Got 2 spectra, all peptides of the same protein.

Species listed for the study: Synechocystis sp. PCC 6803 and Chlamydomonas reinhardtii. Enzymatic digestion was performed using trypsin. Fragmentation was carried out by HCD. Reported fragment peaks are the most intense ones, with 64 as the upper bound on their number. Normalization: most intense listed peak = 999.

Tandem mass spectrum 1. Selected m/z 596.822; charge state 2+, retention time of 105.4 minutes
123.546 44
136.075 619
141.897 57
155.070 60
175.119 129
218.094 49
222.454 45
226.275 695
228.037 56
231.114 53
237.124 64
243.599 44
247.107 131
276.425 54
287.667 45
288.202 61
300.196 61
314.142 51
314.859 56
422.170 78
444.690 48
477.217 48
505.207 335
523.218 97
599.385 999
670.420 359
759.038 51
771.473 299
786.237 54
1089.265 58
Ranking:
1. [Gln->pyro-Glu]-QFYTAPTLLR [secure]
Interpreted peaks:
mz,ion
136.075,Imm-Y
175.119,y1
231.114,a2
288.202,y2
300.196,y5^2
422.170,b3
505.207,b4-H2O
523.218,b4
599.385,y5
670.420,y6
771.473,y7

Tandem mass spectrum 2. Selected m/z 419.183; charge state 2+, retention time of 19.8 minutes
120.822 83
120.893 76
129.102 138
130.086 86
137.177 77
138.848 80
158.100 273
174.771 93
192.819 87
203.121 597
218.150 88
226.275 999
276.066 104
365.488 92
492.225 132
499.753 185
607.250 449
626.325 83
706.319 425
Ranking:
1. MVDC[Carbamidomethyl]NAK [secure]
Interpreted peaks:
mz,ion
129.102,y1-H2O
130.086,y1-NH3
203.121,a2
218.150,y2
276.066,internal DC[Carbamidomethyl]
492.225,y4
607.250,y5
706.319,y6

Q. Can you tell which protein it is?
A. Acetyl-coenzyme A synthetase (CHLRE_07g353450v5, A8JFR9, Chlamydomonas reinhardtii).

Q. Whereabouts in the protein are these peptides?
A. MVDCNAK (186-192), QFYTAPTLLR (370-379).

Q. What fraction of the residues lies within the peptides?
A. Coverage 3% (17/667 residues).